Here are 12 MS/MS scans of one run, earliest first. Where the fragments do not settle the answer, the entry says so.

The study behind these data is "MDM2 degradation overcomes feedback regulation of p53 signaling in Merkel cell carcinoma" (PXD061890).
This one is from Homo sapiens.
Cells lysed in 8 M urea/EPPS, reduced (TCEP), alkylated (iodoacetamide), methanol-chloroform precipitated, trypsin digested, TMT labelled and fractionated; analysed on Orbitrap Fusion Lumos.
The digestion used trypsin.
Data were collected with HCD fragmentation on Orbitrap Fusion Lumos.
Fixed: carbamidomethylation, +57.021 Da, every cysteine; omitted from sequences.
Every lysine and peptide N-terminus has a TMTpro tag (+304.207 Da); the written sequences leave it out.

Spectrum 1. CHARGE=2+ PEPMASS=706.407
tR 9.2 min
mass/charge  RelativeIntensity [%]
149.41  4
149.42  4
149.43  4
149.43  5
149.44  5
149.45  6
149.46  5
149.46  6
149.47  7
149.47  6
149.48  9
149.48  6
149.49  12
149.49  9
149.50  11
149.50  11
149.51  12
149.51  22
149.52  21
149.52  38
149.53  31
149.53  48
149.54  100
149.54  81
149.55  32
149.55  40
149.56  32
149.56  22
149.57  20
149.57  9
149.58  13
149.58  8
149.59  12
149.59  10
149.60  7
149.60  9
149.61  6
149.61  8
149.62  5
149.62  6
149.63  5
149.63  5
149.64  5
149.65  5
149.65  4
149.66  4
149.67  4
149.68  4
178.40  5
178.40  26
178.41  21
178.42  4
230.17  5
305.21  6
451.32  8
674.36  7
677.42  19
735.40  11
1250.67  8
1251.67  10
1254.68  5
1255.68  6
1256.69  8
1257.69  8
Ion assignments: {"451.32": "y1 +K", "677.42": "y3 +PE", "735.40": "b4", "305.21": "tag ion"}
Peptide candidates:
1. NSTQPEK: 80%

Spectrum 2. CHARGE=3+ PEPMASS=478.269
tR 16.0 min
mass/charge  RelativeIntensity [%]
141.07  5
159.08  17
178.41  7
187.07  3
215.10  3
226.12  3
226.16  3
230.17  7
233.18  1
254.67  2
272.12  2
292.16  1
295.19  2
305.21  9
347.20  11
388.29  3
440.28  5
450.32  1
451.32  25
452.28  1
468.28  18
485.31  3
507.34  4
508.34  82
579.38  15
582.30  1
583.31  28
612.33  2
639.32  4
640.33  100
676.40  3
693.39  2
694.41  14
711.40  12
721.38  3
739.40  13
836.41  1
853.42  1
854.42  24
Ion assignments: {"451.32": "y1 +K", "226.16": "y1²⁺", "508.34": "y2 +G", "254.67": "y2²⁺", "579.38": "y3 +A", "694.41": "y4 +D", "468.28": "b1 +Y", "583.31": "b2 +D", "640.33": "b3 +G", "739.40": "b4 +V", "854.42": "b5 +D", "676.40": "y4-H2O", "721.38": "b4-H2O", "836.41": "b5-H2O", "440.28": "a1", "612.33": "a3", "711.40": "a4", "159.08": "internal DA-CO", "187.07": "internal DA", "215.10": "internal VD", "272.12": "internal DGV", "305.21": "tag ion"}
Peptide candidates:
1. YDGVDAGK: 99%
Bond coverage: 7 of 7
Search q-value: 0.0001
From protein: Hydroxymethylglutaryl-CoA synthase, cytoplasmic (HMGCS1, Q01581)
Order taken from the database: none

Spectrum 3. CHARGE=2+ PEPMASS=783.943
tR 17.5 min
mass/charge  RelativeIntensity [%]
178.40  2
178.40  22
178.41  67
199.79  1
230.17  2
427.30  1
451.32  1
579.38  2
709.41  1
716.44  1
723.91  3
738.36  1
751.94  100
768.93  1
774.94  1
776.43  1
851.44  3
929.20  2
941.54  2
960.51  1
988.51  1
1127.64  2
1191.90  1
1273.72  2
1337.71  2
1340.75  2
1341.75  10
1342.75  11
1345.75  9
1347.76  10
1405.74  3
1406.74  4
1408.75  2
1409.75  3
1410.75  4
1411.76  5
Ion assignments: {"451.32": "y1 +K", "579.38": "y2 +Q", "716.44": "y3 +H", "738.36": "b3 +CCL", "851.44": "b4 +L", "988.51": "b5 +H", "960.51": "a5", "774.94": "prec-H2O²⁺"}
Peptide candidates:
1. CCLLHQK: 90%
Bond coverage: 4 of 6
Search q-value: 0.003
From protein: Rab3 GTPase-activating protein catalytic subunit (RAB3GAP1, Q15042)
Order taken from the database: C1-L3

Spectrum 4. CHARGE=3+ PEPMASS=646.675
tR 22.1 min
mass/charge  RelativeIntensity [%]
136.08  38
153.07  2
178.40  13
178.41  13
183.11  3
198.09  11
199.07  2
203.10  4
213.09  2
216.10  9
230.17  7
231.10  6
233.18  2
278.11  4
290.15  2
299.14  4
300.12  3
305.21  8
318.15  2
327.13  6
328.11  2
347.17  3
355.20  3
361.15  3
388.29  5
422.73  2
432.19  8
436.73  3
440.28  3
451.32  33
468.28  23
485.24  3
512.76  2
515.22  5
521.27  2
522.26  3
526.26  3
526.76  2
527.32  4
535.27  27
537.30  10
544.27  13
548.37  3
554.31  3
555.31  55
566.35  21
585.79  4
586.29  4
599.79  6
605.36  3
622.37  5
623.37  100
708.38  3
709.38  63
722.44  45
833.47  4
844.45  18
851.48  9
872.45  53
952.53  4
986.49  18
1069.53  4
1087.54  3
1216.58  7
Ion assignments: {"451.32": "y1 +K", "566.35": "y2 +D", "623.37": "y3 +G", "722.44": "y4 +V", "851.48": "y5 +E", "952.53": "y6 +T", "468.28": "b1 +Y", "555.31": "b2 +S", "709.38": "b4 +PG", "872.45": "b5 +Y", "986.49": "b6 +N", "1087.54": "b7 +T", "1216.58": "b8 +E", "605.36": "y3-H2O", "833.47": "y5-H2O", "537.30": "b2-H2O", "1069.53": "b7-H2O", "440.28": "a1", "527.32": "a2", "844.45": "a5", "198.09": "internal NT-H2O", "203.10": "internal TE-CO", "213.09": "internal TE-H2O", "216.10": "internal NT", "231.10": "internal TE", "278.11": "internal YN", "318.15": "internal PGY", "432.19": "internal PGYN", "136.08": "imm Y", "305.21": "tag ion"}
Peptide candidates:
1. YSPGYNTEVGDK: 99%
Bond coverage: 10 of 11
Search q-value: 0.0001
From protein: NADH dehydrogenase [ubiquinone] 1 alpha subcomplex subunit 10, mitochondrial (NDUFA10, O95299)
Order taken from the database: P3-G4

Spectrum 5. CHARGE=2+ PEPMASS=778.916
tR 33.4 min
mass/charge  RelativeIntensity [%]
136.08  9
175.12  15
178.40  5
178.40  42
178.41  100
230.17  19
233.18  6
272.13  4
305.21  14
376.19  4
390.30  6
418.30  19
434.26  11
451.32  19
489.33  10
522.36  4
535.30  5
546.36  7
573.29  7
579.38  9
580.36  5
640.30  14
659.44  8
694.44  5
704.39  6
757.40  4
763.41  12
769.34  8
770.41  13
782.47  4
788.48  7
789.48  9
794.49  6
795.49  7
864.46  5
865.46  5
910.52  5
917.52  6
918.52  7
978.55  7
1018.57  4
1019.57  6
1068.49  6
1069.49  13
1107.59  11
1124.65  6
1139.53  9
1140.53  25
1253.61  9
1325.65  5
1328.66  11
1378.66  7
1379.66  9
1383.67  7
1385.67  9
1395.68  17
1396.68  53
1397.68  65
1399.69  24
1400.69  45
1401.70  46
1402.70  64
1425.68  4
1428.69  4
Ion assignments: {"175.12": "y1 +R", "640.30": "y5", "769.34": "y6 +E", "1139.53": "y9 +QLE", "418.30": "b1 +I", "546.36": "b2 +Q", "659.44": "b3 +L", "788.48": "b4 +E", "917.52": "b5 +E", "390.30": "a1", "136.08": "imm Y", "305.21": "tag ion", "918.52": "b5 13C"}
Peptide candidates:
1. IQLEEYSNTR: 90%
Bond coverage: 6 of 9
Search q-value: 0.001
From protein: Cyclic GMP-AMP synthase (CGAS, Q8N884)
Order taken from the database: Y6-T9

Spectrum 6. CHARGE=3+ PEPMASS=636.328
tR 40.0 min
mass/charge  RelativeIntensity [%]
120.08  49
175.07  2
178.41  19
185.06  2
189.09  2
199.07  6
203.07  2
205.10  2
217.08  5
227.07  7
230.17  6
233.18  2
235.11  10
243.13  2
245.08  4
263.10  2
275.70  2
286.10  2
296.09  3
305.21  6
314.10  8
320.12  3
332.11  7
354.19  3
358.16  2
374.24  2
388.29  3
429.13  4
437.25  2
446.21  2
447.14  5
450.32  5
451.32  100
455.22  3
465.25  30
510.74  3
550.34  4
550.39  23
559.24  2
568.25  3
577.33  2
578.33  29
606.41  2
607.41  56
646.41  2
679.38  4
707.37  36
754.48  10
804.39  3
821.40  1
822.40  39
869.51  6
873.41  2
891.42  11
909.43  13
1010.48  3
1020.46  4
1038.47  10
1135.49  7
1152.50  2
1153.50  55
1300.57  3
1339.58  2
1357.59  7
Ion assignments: {"451.32": "y1 +K", "550.39": "y2 +V", "275.70": "y2²⁺", "607.41": "y3 +G", "754.48": "y4 +F", "869.51": "y5 +D", "465.25": "b1 +C", "578.33": "b2 +L", "707.37": "b3 +E", "822.40": "b4 +D", "909.43": "b5 +S", "1038.47": "b6 +E", "1153.50": "b7 +D", "1300.57": "b8 +F", "1357.59": "b9 +G", "804.39": "b4-H2O", "891.42": "b5-H2O", "1020.46": "b6-H2O", "1135.49": "b7-H2O", "1339.58": "b9-H2O", "437.25": "a1", "550.34": "a2", "679.38": "a3", "1010.48": "a6", "175.07": "internal DS-CO", "185.06": "internal DS-H2O", "189.09": "internal SE-CO", "199.07": "internal SE-H2O", "203.07": "internal DS", "205.10": "internal FG", "217.08": "internal SE", "227.07": "internal ED-H2O", "235.11": "internal DF-CO", "243.13": "internal LE", "245.08": "internal ED", "263.10": "internal DF", "314.10": "internal EDS-H2O", "320.12": "internal DFG", "332.11": "internal EDS", "358.16": "internal LED", "447.14": "internal DSED", "120.08": "imm F", "305.21": "tag ion"}
Peptide candidates:
1. CLEDSEDFGVK: 99%
Bond coverage: 10 of 10
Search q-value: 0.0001
From protein: Ankyrin repeat domain-containing protein 10 (ANKRD10, Q9NXR5)
Order taken from the database: none

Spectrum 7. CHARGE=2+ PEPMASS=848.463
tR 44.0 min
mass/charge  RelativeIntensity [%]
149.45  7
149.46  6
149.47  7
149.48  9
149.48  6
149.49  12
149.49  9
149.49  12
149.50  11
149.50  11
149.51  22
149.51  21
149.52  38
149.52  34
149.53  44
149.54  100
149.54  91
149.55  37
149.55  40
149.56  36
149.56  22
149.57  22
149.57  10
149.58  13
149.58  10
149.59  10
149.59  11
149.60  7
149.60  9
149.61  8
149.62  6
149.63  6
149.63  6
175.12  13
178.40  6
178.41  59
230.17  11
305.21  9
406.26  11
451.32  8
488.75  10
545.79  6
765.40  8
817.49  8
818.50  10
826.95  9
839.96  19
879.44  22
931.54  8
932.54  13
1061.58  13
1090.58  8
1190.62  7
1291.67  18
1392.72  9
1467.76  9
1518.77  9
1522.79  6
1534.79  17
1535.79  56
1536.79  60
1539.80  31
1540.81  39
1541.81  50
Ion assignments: {"175.12": "y1 +R", "817.49": "y7", "931.54": "y8 +N", "406.26": "b1 +T", "765.40": "b4 +TEE", "879.44": "b5 +N", "305.21": "tag ion"}
Peptide candidates:
1. TTEENPIFVVSR: 90%
Bond coverage: 4 of 11
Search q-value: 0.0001
From protein: Serine/threonine-protein kinase TBK1 (TBK1, Q9UHD2)
Order taken from the database: T2-E4, P6-S11

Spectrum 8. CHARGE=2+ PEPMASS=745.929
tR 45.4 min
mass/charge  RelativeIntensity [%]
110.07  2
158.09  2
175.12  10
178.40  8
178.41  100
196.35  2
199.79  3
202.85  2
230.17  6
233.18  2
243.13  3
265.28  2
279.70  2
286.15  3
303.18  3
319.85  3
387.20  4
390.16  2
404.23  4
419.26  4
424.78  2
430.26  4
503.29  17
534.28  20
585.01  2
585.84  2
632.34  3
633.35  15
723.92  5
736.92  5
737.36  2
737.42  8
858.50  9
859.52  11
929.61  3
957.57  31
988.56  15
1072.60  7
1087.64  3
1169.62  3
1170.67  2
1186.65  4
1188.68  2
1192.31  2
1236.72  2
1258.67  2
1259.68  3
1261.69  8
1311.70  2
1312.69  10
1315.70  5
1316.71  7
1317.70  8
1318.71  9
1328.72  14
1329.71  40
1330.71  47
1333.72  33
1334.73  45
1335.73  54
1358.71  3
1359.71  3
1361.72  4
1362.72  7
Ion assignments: {"175.12": "y1 +R", "303.18": "y3 +AG", "404.23": "y4 +T", "503.29": "y5 +V", "632.34": "y6 +E", "858.50": "y8 +IL", "957.57": "y9 +V", "1072.60": "y10 +D", "419.26": "b1 +N", "534.28": "b2 +D", "633.35": "b3 +V", "859.52": "b5 +IL", "988.56": "b6 +E", "1087.64": "b7 +V", "1188.68": "b8 +T", "158.09": "y1-NH3", "286.15": "y3-NH3", "387.20": "y4-NH3", "1170.67": "b8-H2O", "736.92": "prec-H2O²⁺", "737.42": "prec-NH3²⁺"}
Peptide candidates:
1. NDVILEVTAGR: 99%
Bond coverage: 8 of 10
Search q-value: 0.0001
From protein: Peptide chain release factor 1, mitochondrial (MTRF1, O75570)
Order taken from the database: A9-G10

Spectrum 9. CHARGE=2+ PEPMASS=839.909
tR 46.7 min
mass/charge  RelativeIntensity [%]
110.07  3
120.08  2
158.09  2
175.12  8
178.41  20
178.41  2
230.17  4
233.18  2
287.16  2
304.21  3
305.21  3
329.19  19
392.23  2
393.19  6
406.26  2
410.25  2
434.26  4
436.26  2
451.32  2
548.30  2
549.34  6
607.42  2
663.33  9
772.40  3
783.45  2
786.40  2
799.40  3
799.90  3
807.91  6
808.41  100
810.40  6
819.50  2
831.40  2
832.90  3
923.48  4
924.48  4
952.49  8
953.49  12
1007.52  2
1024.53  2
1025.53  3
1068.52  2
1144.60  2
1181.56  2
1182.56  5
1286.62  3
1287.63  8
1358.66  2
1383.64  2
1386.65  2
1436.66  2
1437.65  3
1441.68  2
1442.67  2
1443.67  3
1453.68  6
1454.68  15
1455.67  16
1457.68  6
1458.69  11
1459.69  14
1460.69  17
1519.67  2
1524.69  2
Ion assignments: {"175.12": "y1 +R", "393.19": "y3 +AM[Oxidation]", "434.26": "b1 +E", "548.30": "b2 +N", "663.33": "b3 +D", "810.40": "b4 +F", "923.48": "b5 +L", "1024.53": "b6 +T", "1286.62": "b8 +FD", "158.09": "y1-NH3", "329.19": "y3-CH4SO", "952.49": "y8-CH4SO", "1181.56": "y10-CH4SO", "406.26": "a1", "807.91": "prec-CH4SO²⁺", "120.08": "imm F", "305.21": "tag ion", "924.48": "b5 13C"}
Peptide candidates:
1. ENDFLTFDAM[Oxidation]R: 90%
Bond coverage: 8 of 10
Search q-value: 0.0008
From protein: General transcription and DNA repair factor IIH helicase subunit XPD (ERCC2, P18074)
Order taken from the database: F7-D8, A9-M10

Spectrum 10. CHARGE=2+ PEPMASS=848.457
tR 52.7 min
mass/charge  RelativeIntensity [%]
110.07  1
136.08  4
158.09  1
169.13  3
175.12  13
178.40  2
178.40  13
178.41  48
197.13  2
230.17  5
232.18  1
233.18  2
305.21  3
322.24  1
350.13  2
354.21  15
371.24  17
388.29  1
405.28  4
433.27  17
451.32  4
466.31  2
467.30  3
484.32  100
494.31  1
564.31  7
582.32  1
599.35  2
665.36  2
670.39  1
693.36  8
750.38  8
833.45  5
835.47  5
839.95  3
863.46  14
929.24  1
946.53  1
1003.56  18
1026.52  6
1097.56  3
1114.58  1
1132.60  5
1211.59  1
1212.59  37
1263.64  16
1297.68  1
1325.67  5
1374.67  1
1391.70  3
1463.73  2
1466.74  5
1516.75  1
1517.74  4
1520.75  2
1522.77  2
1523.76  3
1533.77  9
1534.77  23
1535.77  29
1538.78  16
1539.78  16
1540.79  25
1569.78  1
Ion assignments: {"175.12": "y1 +R", "371.24": "y3 +PV", "484.32": "y4 +I", "599.35": "y5 +D", "670.39": "y6 +A", "833.45": "y7 +Y", "946.53": "y8 +I", "1003.56": "y9 +G", "1132.60": "y10 +E", "1263.64": "y11 +M", "433.27": "b1 +Q", "564.31": "b2 +M", "693.36": "b3 +E", "750.38": "b4 +G", "863.46": "b5 +I", "1026.52": "b6 +Y", "1097.56": "b7 +A", "1212.59": "b8 +D", "1325.67": "b9 +I", "158.09": "y1-NH3", "354.21": "y3-NH3", "466.31": "y4-H2O", "467.30": "y4-NH3", "582.32": "y5-NH3", "1114.58": "y10-H2O", "405.28": "a1", "665.36": "a3", "835.47": "a5", "1297.68": "a9", "839.95": "prec-NH3²⁺", "169.13": "internal PV-CO", "197.13": "internal PV", "350.13": "internal YAD", "136.08": "imm Y", "305.21": "tag ion"}
Peptide candidates:
1. QMEGIYADIPVR: 99%
Bond coverage: 10 of 11
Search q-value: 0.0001
From protein: Nuclear prelamin A recognition factor (NARF, Q9UHQ1)
Order taken from the database: P10-V11

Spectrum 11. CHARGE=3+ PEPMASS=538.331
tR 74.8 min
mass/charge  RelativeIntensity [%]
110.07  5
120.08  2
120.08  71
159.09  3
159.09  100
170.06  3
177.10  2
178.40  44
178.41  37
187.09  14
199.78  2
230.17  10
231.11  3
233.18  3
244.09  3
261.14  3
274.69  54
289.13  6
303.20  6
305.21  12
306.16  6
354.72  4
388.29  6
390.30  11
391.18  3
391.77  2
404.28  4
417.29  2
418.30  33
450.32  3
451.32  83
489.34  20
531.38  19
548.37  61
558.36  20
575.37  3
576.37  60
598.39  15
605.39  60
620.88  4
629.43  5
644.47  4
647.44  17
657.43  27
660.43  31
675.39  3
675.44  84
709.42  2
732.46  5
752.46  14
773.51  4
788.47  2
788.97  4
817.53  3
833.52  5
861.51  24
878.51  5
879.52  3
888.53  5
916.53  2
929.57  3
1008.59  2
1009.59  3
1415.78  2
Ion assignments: {"451.32": "y1 +K", "548.37": "y2 +P", "274.69": "y2²⁺", "605.39": "y3 +G", "303.20": "y3²⁺", "752.46": "y4 +F", "418.30": "b1 +I", "489.34": "b2 +A", "576.37": "b3 +S", "675.44": "b4 +V", "861.51": "b5 +W", "1008.59": "b6 +F", "558.36": "b3-H2O", "657.43": "b4-H2O", "390.30": "a1", "647.44": "a4", "833.52": "a5", "391.18": "internal WFG", "120.08": "imm F", "159.09": "imm W", "305.21": "tag ion", "1009.59": "b6 13C"}
Peptide candidates:
1. IASVWFGPK: 99%
Bond coverage: 8 of 8
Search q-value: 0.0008
From protein: Choline/ethanolamine transporter FLVCR1 (FLVCR1, Q9Y5Y0)
Order taken from the database: none

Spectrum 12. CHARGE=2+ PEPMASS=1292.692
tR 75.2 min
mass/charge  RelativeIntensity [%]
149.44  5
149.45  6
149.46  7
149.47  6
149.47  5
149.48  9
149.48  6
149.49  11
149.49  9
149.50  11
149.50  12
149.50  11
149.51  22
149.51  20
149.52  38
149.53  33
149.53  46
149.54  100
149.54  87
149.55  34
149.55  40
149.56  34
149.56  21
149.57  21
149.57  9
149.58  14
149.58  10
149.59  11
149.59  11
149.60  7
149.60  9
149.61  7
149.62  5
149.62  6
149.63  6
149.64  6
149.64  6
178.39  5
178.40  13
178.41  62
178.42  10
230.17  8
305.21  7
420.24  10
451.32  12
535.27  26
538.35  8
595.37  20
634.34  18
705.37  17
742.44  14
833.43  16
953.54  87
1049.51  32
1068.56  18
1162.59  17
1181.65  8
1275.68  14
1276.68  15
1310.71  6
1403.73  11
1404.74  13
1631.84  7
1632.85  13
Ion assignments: {"451.32": "y1 +K", "538.35": "y2 +S", "595.37": "y3 +G", "742.44": "y4 +F", "953.54": "y6 +PN", "1068.56": "y7 +D", "1181.65": "y8 +I", "420.24": "b1 +D", "535.27": "b2 +D", "634.34": "b3 +V", "705.37": "b4 +A", "833.43": "b5 +Q", "1049.51": "b7 +TD", "1162.59": "b8 +L", "1275.68": "b9 +L", "1403.73": "b10 +Q", "1631.84": "b12 +ID", "305.21": "tag ion", "1276.68": "b9 13C", "1404.74": "b10 13C", "1632.85": "b12 13C"}
Peptide candidates:
1. DDVAQTDLLQIDPNFGSK: 99%
Bond coverage: 15 of 17
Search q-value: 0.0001
From protein: Amino acid transporter heavy chain SLC3A2 (SLC3A2, P08195)
Order taken from the database: T6-D7, P13-N14